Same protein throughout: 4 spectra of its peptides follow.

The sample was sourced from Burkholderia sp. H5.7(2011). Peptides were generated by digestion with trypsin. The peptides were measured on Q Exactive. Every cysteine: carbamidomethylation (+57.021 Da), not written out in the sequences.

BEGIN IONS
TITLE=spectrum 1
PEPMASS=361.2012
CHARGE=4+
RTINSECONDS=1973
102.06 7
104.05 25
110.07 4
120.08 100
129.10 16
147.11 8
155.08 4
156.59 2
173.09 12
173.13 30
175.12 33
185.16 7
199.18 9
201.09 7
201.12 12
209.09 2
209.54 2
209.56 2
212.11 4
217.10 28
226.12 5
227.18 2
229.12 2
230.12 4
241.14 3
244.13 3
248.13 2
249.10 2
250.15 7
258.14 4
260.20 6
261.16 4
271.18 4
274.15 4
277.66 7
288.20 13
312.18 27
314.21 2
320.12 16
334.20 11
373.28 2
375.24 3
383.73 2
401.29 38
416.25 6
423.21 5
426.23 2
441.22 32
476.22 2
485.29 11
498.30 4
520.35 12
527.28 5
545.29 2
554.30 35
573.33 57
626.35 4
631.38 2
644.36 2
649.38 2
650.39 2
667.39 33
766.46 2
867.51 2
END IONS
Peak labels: {"175.12": "y1", "312.18": "y2", "156.59": "y2++", "441.22": "y3", "554.30": "y4", "277.66": "y4++", "667.39": "y5", "334.20": "y5++", "766.46": "y6", "383.73": "y6++", "867.51": "y7", "476.22": "b4", "423.21": "y3-H2O", "212.11": "y3-H2O++", "314.21": "internal TVL", "102.06": "Imm-E", "104.05": "Imm-M", "110.07": "Imm-H"}
Possible identities:
1. MDKTVTVLIEHR, probability 99%

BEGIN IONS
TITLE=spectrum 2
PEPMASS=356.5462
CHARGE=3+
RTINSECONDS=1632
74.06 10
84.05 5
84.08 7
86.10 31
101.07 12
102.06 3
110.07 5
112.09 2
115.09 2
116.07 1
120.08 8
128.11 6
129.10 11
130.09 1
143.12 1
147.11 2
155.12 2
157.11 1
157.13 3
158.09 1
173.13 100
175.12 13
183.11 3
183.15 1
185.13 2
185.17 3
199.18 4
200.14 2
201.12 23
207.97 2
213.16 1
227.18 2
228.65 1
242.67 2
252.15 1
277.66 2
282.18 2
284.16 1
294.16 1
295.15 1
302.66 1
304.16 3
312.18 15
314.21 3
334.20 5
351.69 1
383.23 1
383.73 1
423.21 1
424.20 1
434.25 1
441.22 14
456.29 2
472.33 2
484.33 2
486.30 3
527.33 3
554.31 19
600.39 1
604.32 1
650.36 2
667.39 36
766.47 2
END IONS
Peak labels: {"175.12": "y1", "312.18": "y2", "441.22": "y3", "554.31": "y4", "277.66": "y4++", "667.39": "y5", "334.20": "y5++", "383.73": "y6++", "434.25": "y7++", "201.12": "b2", "157.11": "y1-H2O", "158.09": "y1-NH3", "295.15": "y2-NH3", "423.21": "y3-H2O", "424.20": "y3-NH3", "650.36": "y5-NH3", "183.11": "b2-H2O", "284.16": "b3-H2O", "383.23": "b4-H2O", "74.06": "a1", "173.13": "a2", "185.17": "internal VL-CO", "199.18": "internal LI-CO", "213.16": "internal VL", "227.18": "internal LI", "314.21": "internal TVL", "84.05": "Imm-E-H2O", "86.10": "Imm-L/I", "102.06": "Imm-E", "110.07": "Imm-H", "112.09": "Imm-R-NH3"}
Possible identities:
1. TVTVLIEHR, probability 99%

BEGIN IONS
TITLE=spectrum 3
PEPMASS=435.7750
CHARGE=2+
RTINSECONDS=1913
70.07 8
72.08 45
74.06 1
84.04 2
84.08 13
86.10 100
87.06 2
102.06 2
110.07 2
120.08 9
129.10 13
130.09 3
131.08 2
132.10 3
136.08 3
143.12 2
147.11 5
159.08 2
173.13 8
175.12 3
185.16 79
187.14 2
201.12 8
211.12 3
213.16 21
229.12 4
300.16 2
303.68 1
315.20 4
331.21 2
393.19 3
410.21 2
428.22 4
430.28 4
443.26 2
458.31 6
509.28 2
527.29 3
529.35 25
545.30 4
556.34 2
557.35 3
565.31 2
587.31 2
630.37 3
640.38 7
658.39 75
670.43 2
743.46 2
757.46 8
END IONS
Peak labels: {"132.10": "y1", "458.31": "y4", "529.35": "y5", "658.39": "y6", "757.46": "y7", "213.16": "b2", "640.38": "b6", "185.16": "a2", "201.12": "internal VE-CO", "229.12": "internal VE", "300.16": "internal VEA", "428.22": "internal EAAR", "72.08": "Imm-V", "84.04": "Imm-E-H2O", "86.10": "Imm-L/I", "102.06": "Imm-E"}
Possible identities:
1. LVEAARVI, probability 99%

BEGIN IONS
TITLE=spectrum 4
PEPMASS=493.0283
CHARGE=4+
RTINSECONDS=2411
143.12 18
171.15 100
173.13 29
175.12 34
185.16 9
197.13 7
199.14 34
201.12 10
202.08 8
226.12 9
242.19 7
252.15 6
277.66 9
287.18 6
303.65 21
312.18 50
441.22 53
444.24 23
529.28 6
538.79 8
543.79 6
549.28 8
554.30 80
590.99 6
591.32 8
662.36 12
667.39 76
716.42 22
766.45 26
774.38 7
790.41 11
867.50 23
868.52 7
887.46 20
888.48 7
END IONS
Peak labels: {"175.12": "y1", "312.18": "y2", "441.22": "y3", "554.30": "y4", "277.66": "y4++", "667.39": "y5", "766.45": "y6", "867.50": "y7", "590.99": "y15+++", "199.14": "b2", "774.38": "b7", "171.15": "a2", "173.13": "internal TV-CO", "201.12": "internal TV", "202.08": "internal SN", "591.32": "y15+++ M+1"}
Possible identities:
1. VVSNKMDKTVTVLIEHR, probability 99%

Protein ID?
Small ribosomal subunit protein uS17 (rpsQ, A0A2S8IPS7, Burkholderia cepacia).

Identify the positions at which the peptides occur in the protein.
VVSNKMDKTVTVLIEHR (17-33), MDKTVTVLIEHR (22-33), TVTVLIEHR (25-33), LVEAARVI (83-90).

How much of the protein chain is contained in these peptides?
Coverage by residue: 25 of 90 (28%).